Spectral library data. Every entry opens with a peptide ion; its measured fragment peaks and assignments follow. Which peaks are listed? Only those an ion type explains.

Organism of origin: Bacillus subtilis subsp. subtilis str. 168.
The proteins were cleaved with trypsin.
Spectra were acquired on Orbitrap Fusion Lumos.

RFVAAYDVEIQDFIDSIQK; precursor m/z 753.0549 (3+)
[229.118,9] <internal-VE>
[275.172,11] <y2>
[461.742,24] <b8(2+)>
[475.287,32] <y4>
[526.265,35] <b9(2+)>
[545.319,14] <b5>
[590.315,26] <y5>
[703.399,25] <y6>
[708.382,12] <b6>
[777.880,9] <b13(2+)>
[823.410,67] <b7>
[850.467,27] <y7>
[922.477,25] <b8>
[965.494,70] <y8>
[1051.520,100] <b9>
[1076.535,16] <y9-17>
[1093.552,41] <y9>
[1094.554,42] <y9 13C>
[1164.606,21] <b10>
[1206.632,12] <y10>
[1335.684,14] <y11>
Confidence: near certain

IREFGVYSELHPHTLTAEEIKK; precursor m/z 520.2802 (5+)
[235.119,4] <internal-HP>
[251.103,5] <internal-YS>
[275.208,4] <y2>
[302.166,5] <b5(2+)>
[351.700,8] <b6(2+)>
[422.907,5] <y11(3+)>
[433.232,5] <b7(2+)>
[467.225,5] <internal-SELH>
[506.287,6] <y13(3+)>
[516.678,11] <p-18(5+)>
[516.879,12] <p-17(5+)>
[517.080,11] <p-17(5+) 13C>
[517.279,5] <p-17(5+) 13C2>
[517.481,5] <p-17(5+) 13C3>
[546.303,4] <b4>
[549.302,9] <y14(3+)>
[575.330,5] <a5>
[578.312,79] <y15(3+)>
[603.325,95] <b5>
[624.851,7] <y11-18(2+)>
[632.667,100] <y16(3+)>
[633.856,15] <y11(2+)>
[674.398,17] <a6>
[702.393,88] <b6>
[717.414,6] <y6>
[758.928,6] <y13(2+)>
[759.429,6] <y13(2+) 13C>
[818.461,15] <y7>
[823.449,6] <y14(2+)>
[865.456,5] <b7>
[866.964,12] <y15(2+)>
[867.466,15] <y15(2+) 13C>
[931.545,5] <y8>
Confidence: near certain